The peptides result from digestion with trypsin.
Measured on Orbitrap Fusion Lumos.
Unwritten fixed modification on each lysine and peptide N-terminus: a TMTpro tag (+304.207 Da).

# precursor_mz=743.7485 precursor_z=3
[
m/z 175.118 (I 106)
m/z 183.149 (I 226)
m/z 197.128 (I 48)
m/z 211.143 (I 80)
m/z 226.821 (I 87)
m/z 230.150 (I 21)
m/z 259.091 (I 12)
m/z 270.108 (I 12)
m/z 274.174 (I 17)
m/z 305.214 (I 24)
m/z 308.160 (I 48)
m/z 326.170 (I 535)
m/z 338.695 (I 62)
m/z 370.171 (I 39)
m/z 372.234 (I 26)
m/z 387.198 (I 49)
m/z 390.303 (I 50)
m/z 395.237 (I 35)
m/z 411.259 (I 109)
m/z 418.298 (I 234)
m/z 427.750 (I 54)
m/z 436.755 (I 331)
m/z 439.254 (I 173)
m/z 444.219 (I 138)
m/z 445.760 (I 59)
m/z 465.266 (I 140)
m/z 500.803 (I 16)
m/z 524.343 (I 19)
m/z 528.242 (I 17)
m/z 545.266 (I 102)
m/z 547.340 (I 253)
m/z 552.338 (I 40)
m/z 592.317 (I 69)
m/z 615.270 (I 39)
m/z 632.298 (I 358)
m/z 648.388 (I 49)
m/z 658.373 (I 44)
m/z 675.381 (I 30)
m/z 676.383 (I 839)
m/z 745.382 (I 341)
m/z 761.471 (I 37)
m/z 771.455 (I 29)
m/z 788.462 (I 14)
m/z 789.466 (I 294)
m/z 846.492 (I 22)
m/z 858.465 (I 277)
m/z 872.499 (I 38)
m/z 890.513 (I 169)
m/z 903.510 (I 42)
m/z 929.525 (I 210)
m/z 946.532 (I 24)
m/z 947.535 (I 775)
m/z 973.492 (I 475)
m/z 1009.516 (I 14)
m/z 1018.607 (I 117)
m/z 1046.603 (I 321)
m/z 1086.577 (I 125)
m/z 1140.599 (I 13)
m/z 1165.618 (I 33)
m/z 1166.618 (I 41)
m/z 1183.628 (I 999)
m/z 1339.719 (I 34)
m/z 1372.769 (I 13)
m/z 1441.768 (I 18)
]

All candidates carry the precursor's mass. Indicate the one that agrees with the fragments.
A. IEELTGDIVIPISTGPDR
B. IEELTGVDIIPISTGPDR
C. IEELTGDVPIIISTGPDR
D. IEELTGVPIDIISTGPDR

The answer is D.

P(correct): 99%
Interpreted peaks: 1183.628 -> y11+; 676.383 -> b3+; 947.535 -> b6+; 326.170 -> int(PID); 973.492 -> y9+; 632.298 -> y6+; 745.382 -> y7+; 1046.603 -> b7+; 789.466 -> b4+; 858.465 -> y8+; 547.340 -> b2+; 418.298 -> b1+; 183.149 -> int(PI-CO); 929.525 -> b6-H2O+; 439.254 -> int(PIDI); 890.513 -> b5+; 444.219 -> y4+; 1086.577 -> y10+; 1018.607 -> a7+; 175.118 -> y1+; 545.266 -> y5+; 211.143 -> int(PI); 592.317 -> y11++; 390.303 -> a1+; 387.198 -> y3+; 648.388 -> a3+; 197.128 -> int(VP); 658.373 -> b3-H2O+; 1166.618 -> y11-H2O+ isotope; 552.338 -> int(PIDII); 615.270 -> y6-NH3+; 370.171 -> y3-NH3+; 872.499 -> b5-H2O+; 761.471 -> a4+; 1339.719 -> y13+; 1165.618 -> y11-H2O+; 771.455 -> b4-H2O+; 305.214 -> intact tag; 528.242 -> y5-NH3+; 270.108 -> int(GPD); 259.091 -> int(EE)